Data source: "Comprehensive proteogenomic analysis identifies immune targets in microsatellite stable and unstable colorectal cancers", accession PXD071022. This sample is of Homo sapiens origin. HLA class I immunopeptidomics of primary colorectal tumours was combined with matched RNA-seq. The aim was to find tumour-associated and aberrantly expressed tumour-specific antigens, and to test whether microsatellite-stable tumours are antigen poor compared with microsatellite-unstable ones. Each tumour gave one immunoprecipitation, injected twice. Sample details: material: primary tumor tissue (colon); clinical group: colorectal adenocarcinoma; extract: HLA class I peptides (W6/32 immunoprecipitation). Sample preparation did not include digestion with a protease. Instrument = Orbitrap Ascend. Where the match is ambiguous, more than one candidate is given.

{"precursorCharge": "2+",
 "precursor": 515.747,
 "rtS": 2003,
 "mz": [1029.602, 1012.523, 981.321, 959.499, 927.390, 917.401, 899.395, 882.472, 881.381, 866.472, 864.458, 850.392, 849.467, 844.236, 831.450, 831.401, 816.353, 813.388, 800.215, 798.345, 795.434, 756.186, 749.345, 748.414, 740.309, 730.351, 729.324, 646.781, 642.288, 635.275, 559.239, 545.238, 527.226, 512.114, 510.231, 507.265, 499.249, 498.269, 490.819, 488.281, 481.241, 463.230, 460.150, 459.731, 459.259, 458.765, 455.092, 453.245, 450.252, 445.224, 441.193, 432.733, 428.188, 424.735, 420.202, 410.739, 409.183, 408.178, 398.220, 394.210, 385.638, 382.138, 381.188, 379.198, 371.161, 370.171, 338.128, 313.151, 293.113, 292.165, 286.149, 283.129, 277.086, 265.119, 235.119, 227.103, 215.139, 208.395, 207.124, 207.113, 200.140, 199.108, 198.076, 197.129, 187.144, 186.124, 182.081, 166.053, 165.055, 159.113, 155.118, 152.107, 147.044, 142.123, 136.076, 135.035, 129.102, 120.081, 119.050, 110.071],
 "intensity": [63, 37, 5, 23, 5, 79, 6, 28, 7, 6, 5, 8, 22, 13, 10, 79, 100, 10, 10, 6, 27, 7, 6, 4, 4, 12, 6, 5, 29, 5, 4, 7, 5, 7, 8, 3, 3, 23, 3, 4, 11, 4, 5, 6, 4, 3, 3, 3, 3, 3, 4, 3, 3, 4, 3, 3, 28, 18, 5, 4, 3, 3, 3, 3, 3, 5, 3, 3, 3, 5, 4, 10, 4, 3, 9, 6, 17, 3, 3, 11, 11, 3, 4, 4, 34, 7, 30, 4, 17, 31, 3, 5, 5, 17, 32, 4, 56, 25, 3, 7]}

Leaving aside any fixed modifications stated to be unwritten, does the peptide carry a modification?
No, there is none to report.

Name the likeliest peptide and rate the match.
ITSSPHPEY 0.99

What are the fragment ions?
- Imm-H, 110.071
- Imm-Y, 136.076
- y1, 182.081
- a2, 187.144
- b2-H2O, 197.129
- b2, 215.139
- y2-H2O, 293.113
- y3, 408.178
- int. SSPH, 409.183
- y4-H2O, 527.226
- y4, 545.238
- y5, 642.288
- y6, 729.324
- y7-H2O, 798.345
- y7, 816.353
- b8-H2O, 831.401
- y8-H2O, 899.395
- y8, 917.401